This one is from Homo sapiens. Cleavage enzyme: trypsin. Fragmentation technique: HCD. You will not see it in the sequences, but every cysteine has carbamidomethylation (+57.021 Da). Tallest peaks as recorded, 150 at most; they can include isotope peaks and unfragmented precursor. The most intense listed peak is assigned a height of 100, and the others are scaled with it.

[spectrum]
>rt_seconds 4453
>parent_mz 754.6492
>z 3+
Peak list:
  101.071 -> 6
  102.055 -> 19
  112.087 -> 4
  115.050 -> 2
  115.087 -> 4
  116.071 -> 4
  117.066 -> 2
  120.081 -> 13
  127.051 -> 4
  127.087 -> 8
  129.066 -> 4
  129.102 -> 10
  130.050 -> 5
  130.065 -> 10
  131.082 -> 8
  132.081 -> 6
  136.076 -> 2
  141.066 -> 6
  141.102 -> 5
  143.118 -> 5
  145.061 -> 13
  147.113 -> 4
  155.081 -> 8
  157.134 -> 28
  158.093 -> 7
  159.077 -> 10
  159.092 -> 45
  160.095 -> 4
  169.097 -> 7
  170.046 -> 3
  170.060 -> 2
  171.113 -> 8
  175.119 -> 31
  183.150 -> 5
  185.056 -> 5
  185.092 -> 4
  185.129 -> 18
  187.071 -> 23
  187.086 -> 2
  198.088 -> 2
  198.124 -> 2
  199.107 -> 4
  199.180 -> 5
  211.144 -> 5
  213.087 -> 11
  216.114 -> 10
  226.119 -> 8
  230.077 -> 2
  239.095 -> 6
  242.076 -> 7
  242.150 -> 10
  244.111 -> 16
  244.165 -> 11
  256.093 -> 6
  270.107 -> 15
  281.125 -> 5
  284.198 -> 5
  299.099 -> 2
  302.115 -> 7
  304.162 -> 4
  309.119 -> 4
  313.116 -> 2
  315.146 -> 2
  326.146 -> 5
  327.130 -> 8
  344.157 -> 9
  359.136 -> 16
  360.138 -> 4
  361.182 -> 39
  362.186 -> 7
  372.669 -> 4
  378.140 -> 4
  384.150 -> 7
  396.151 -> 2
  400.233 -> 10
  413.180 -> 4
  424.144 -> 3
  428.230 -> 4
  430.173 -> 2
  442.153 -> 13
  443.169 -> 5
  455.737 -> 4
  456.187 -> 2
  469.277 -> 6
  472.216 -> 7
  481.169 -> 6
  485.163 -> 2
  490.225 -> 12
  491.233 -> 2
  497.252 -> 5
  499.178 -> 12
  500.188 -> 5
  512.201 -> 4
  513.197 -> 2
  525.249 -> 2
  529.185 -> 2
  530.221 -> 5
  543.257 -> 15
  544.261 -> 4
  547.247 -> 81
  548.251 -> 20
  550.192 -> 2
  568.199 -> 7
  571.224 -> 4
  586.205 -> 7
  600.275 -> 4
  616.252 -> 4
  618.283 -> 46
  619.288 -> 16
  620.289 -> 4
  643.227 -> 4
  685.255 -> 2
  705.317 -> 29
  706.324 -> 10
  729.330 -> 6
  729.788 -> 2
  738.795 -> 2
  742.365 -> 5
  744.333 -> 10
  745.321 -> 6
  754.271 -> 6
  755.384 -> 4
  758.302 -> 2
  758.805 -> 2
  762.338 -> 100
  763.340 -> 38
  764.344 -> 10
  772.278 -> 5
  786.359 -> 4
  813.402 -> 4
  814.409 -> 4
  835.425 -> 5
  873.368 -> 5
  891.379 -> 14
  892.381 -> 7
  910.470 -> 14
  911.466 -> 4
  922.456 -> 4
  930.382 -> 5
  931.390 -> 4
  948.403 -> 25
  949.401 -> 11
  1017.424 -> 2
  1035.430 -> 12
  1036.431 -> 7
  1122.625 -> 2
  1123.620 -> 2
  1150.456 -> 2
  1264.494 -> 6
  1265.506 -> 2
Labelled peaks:
mz,ion
175.119,y1
304.162,y2
361.182,y3
490.225,y4
547.247,y5
618.283,y6
705.317,y7
762.338,y8
891.379,y9
948.403,y10
1035.430,y11
1150.456,y12
1264.494,y14
738.795,y16(2+)
185.129,b2
242.150,b3
428.230,b4
543.257,b5
729.330,b6
786.359,b7
158.093,y1-NH3
344.157,y3-NH3
472.216,y4-H2O
530.221,y5-NH3
600.275,y6-H2O
744.333,y8-H2O
372.669,y8-H2O(2+)
873.368,y9-H2O
1017.424,y11-H2O
729.788,y16-H2O(2+)
758.302,y17-H2O(2+)
525.249,b5-H2O
157.134,a2
400.233,a4
101.071,internal-AG-CO
115.050,internal-GG
117.066,internal-SG-CO
127.051,internal-SG-H2O
127.087,internal-GP-CO
129.066,internal-AG
131.082,internal-SA-CO
141.066,internal-SA-H2O
143.118,internal-LG-CO
145.061,internal-SG
155.081,internal-GP
159.077,internal-SA
171.113,internal-LG
185.092,internal-PD-CO
187.071,internal-GE
213.087,internal-PD
230.077,internal-DGG
270.107,internal-GPD
302.115,internal-WD
327.130,internal-GPDG
359.136,internal-GWD
442.153,internal-PDGGD
456.187,internal-DWGP
529.185,internal-PDGGDS
102.055,imm. E
112.087,imm. R-NH3
159.092,imm. W
160.095,imm. W isotope
360.138,internal-GWD isotope
362.186,y3 isotope
491.233,y4 isotope
544.261,b5 isotope
548.251,y5 isotope
619.288,y6 isotope
620.289,y6 2nd isotope
706.324,y7 isotope
758.805,y17-H2O(2+) isotope
763.340,y8 isotope
764.344,y8 2nd isotope
892.381,y9 isotope
949.401,y10 isotope
1036.431,y11 isotope
1265.506,y14 isotope
Call: ALGWDWGPDGGDSGEGSAGEGER
Certainty: 0.99
Modified residues: none | Matched intensity: 72% | Measured neutral mass: 2260.926 Da | Order taken from the database: A1-L2, P8-D9